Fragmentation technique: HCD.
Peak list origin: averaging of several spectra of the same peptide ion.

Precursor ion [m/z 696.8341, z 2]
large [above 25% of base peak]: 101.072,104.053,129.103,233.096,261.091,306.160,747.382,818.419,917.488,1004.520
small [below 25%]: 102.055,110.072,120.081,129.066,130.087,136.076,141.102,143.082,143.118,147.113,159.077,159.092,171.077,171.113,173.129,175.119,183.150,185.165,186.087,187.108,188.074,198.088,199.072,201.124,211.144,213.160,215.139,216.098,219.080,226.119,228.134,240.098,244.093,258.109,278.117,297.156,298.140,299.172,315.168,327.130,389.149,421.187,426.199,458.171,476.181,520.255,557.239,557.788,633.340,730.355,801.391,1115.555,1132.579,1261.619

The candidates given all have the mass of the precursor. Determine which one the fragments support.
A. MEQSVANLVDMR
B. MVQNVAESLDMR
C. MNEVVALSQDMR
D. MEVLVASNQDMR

A, namely MEQSVANLVDMR. Matched b and y fragment ions: 14 for A, 4 for B, 4 for C and 7 for D.

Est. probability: 99%
Assignments: 175.119 y1, 306.160 y2, 421.187 y3, 520.255 y4, 633.340 y5, 747.382 y6, 818.419 y7, 917.488 y8, 1004.520 y9, 1132.579 y10, 1261.619 y11, 261.091 b2, 389.149 b3, 476.181 b4, 730.355 y6-NH3, 801.391 y7-NH3, 1115.555 y10-NH3, 557.788 y10-H2O^2+, 458.171 b4-H2O, 557.239 b5-H2O, 233.096 a2, 143.118 internal VA-CO, 171.113 internal VA, 185.165 internal LV-CO, 186.087 internal AN, 187.108 internal SV, 198.088 internal QS-H2O, 213.160 internal LV, 216.098 internal QS, 228.134 internal NL, 240.098 internal EQ-H2O, 258.109 internal EQ, 297.156 internal QSV-H2O, 299.172 internal ANL, 315.168 internal QSV, 101.072 imm. Q, 102.055 imm. E, 104.053 imm. M